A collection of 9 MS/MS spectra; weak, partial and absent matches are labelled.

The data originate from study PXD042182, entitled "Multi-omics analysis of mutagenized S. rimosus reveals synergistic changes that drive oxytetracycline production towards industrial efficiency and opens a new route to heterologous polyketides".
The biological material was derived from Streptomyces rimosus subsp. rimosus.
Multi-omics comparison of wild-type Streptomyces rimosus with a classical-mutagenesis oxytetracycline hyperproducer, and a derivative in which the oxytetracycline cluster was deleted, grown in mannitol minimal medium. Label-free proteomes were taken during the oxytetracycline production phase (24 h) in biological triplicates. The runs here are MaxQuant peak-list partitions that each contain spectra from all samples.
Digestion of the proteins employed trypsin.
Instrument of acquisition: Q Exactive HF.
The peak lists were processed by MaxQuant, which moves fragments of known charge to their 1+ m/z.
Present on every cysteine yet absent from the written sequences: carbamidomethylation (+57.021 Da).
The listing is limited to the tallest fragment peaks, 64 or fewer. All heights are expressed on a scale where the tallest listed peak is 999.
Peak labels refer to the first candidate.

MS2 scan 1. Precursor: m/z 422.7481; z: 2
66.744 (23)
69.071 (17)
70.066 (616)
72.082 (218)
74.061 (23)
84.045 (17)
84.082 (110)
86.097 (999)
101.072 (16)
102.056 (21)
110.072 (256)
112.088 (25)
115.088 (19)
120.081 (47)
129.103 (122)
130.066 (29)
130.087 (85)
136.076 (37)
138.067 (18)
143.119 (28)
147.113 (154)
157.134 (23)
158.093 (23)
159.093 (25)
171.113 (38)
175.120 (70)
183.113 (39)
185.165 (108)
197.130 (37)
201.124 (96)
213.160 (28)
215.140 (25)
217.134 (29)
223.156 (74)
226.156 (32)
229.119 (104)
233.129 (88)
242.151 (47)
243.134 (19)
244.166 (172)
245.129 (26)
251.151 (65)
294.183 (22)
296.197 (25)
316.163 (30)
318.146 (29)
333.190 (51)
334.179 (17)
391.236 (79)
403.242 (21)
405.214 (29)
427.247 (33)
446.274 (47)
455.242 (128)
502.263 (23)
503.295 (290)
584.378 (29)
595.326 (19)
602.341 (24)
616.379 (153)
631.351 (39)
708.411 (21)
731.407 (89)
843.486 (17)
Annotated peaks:
175.120  y1 +R
333.190  y3 +TG
446.274  y4 +I
503.295  y5 +G
616.379  y6 +I
731.407  y7 +D
229.119  b2 +LD
158.093  y1-NH3
316.163  y3-NH3
201.124  a2
74.061  imm(T)
86.097  imm(L/I)
112.088  imm(R-NH3)
What it could be:
1) LDIGITGR (95%)
PTMs: none
Calculated mass: 843.4814 Da
Observed mass: 843.482 Da

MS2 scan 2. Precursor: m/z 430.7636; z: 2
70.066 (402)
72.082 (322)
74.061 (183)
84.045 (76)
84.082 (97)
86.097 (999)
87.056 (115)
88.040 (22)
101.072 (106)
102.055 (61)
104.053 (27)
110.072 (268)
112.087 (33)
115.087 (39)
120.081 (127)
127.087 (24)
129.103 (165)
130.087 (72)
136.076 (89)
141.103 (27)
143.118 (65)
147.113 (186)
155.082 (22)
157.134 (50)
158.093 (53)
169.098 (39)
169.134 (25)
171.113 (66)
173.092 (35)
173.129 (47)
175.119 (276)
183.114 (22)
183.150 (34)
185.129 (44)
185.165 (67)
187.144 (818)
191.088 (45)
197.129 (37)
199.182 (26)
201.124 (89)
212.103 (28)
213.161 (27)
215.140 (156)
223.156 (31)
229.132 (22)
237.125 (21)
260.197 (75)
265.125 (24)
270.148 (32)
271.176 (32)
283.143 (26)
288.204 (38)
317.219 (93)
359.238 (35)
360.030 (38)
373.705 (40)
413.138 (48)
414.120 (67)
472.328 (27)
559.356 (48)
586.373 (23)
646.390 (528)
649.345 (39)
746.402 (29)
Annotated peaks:
175.119  y1 +R
288.204  y2 +L
359.238  y3 +A
472.328  y4 +L
559.356  y5 +S
646.390  y6 +S
215.140  b2 +TL
158.093  y1-NH3
271.176  y2-NH3
197.129  b2-H2O
74.061  a1
187.144  a2
157.134  int. LA-CO
173.129  int. LS-CO
183.114  int. LS-H2O
185.129  int. LA
201.124  int. LS
86.097  imm(L/I)
112.087  imm(R-NH3)
What it could be:
1) TLSSLALR (90%)
PTMs: none
Calculated mass: 859.5127 Da
Observed mass: 859.513 Da

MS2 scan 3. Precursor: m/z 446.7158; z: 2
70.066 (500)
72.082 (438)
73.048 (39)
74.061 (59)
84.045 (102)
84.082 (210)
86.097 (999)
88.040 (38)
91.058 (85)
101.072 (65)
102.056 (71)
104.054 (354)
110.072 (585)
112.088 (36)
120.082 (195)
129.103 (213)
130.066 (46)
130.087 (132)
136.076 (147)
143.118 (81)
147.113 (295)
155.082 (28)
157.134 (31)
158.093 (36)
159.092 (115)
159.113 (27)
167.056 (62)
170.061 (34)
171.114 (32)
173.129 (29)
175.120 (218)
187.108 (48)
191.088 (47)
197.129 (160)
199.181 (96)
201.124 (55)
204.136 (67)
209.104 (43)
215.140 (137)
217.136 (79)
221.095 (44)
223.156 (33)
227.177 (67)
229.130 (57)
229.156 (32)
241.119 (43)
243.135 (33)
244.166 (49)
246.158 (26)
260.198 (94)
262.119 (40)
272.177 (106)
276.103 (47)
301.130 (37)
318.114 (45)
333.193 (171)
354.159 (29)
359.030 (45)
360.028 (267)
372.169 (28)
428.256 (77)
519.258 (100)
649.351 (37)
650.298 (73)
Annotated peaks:
147.113  y1 +K
333.193  y2 +W
519.258  y4 +AD
650.298  y5 +M
243.135  b2 +EL
129.103  y1-H2O
130.087  y1-NH3
102.056  a1
215.140  a2
318.114  int. MAD
84.045  imm(E-H2O)
84.082  imm(K-NH3)
86.097  imm(L/I)
88.040  imm(D)
104.054  imm(M)
159.092  imm(W)
What it could be:
1) ELMADWK (55%)
2) something else (45%)
Observed mass: 891.417 Da

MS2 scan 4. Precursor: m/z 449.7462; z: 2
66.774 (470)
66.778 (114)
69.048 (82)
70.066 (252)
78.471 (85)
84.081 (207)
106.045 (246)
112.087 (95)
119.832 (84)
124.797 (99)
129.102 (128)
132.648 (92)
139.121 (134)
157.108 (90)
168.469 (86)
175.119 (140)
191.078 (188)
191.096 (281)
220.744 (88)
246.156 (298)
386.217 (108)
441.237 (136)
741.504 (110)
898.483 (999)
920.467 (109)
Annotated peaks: -
What it could be: unassigned
Observed mass: 897.478 Da

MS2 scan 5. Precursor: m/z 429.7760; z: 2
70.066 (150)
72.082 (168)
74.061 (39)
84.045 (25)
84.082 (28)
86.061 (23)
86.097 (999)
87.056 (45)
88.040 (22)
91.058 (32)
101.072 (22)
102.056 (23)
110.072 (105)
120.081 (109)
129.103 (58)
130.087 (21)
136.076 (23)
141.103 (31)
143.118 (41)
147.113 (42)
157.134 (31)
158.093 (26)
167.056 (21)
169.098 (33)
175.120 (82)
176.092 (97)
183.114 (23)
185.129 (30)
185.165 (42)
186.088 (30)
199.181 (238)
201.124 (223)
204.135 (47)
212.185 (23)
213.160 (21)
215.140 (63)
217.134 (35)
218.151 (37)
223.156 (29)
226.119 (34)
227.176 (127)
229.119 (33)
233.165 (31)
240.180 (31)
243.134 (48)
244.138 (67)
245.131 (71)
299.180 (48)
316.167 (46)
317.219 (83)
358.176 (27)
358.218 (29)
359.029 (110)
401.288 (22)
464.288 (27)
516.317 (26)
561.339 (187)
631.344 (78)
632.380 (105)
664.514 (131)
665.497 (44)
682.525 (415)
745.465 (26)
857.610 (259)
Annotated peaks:
147.113  y1 +K
204.135  y2 +G
317.219  y3 +L
464.288  y4 +F
561.339  y5 +P
632.380  y6 +A
745.465  y7 +L
227.176  b2 +LL
129.103  y1-H2O
130.087  y1-NH3
199.181  a2
141.103  int. AP-CO
157.134  int. LA-CO
169.098  int. AP
185.129  int. LA
217.134  int. PF-CO
245.131  int. PF
316.167  int. APF
70.066  imm(P)
84.082  imm(K-NH3)
86.097  imm(L/I)
120.081  imm(F)
What it could be:
1) LLAPFLGK (98%)
PTMs: none
Calculated mass: 857.5375 Da
Observed mass: 857.537 Da

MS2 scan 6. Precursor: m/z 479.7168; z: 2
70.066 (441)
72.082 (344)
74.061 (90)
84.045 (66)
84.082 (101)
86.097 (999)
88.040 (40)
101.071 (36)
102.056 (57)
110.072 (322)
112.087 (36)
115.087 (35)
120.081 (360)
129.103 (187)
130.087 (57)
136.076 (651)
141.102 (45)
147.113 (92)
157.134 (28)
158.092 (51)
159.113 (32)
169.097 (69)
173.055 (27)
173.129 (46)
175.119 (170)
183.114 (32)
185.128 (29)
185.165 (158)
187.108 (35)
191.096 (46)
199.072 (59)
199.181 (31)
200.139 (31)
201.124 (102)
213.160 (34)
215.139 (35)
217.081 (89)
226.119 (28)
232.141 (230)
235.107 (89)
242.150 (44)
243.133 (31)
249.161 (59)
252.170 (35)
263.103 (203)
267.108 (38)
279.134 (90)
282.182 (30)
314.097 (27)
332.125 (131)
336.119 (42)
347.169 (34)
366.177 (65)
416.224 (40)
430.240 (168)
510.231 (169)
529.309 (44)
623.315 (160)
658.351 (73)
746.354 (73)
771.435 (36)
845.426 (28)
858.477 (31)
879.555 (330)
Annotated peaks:
175.119  y1 +R
232.141  y2 +G
347.169  y3 +D
510.231  y4 +Y
623.315  y5 +L
173.055  b2 +DG
336.119  b3 +Y
158.092  y1-NH3
88.040  a1
86.097  imm(L/I)
112.087  imm(R-NH3)
136.076  imm(Y)
What it could be:
1) DGYLYDGR (85%)
2) something else (15%)
PTMs: none
Calculated mass: 957.4192 Da
Observed mass: 957.419 Da

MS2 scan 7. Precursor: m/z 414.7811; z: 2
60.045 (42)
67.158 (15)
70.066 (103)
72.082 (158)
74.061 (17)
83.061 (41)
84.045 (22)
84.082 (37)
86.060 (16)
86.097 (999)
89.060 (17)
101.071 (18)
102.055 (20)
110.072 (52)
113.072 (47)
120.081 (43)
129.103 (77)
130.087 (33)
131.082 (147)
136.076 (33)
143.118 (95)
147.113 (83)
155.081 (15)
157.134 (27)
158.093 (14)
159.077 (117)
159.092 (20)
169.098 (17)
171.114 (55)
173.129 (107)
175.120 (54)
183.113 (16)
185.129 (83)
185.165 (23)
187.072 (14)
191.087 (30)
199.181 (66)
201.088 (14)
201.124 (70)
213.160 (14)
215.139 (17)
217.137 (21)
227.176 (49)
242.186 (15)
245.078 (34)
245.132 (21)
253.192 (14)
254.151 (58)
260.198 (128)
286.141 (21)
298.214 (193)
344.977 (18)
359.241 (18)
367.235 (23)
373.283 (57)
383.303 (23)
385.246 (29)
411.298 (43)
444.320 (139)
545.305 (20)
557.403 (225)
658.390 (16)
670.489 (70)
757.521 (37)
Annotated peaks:
147.113  y1 +K
260.198  y2 +L
373.283  y3 +L
444.320  y4 +A
557.403  y5 +L
670.489  y6 +I
757.521  y7 +S
159.077  b2 +AS
385.246  b4 +IL
129.103  y1-H2O
130.087  y1-NH3
242.186  y2-H2O
254.151  b3-H2O
367.235  b4-H2O
131.082  a2
157.134  int. LA-CO
173.129  int. SI-CO
183.113  int. SI-H2O
185.129  int. LA
199.181  int. IL-CO
201.124  int. SI
227.176  int. IL
298.214  int. ILA
411.298  int. ILAL
60.045  imm(S)
84.082  imm(K-NH3)
86.097  imm(L/I)
What it could be:
1) ASILALLK (99%)
PTMs: none
Calculated mass: 827.5480 Da
Observed mass: 827.548 Da

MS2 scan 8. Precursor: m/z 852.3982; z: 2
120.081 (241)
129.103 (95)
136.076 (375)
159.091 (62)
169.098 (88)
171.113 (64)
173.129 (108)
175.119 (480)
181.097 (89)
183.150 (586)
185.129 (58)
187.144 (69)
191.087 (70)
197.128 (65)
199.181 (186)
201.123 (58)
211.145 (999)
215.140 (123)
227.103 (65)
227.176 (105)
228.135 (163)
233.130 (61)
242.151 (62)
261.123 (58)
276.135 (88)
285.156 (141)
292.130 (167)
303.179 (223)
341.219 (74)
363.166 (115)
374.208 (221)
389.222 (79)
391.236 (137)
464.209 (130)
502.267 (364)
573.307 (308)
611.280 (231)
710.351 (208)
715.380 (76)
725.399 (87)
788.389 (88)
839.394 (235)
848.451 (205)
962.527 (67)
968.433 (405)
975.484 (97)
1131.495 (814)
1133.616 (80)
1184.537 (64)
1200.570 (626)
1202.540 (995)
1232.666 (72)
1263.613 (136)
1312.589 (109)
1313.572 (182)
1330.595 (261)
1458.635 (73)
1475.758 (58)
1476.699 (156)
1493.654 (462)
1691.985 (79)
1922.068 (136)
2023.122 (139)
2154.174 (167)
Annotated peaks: -
What it could be: unassigned
Observed mass: 1702.782 Da

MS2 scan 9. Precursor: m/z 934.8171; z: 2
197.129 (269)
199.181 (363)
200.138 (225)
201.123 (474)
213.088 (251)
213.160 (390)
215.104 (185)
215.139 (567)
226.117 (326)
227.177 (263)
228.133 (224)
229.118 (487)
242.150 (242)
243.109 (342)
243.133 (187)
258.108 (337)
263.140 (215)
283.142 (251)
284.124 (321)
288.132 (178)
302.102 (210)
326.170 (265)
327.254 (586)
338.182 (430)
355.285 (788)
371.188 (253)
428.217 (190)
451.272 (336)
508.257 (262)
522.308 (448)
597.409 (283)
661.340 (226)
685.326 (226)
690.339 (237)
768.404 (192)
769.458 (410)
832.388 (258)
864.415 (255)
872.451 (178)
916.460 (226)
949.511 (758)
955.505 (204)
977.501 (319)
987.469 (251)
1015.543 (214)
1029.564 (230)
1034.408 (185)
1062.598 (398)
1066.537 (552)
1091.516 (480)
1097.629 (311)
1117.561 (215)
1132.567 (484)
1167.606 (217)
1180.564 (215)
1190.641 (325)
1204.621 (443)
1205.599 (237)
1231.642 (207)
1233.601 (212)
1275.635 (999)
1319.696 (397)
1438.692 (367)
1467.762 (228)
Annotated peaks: -
What it could be: unassigned
Observed mass: 1867.620 Da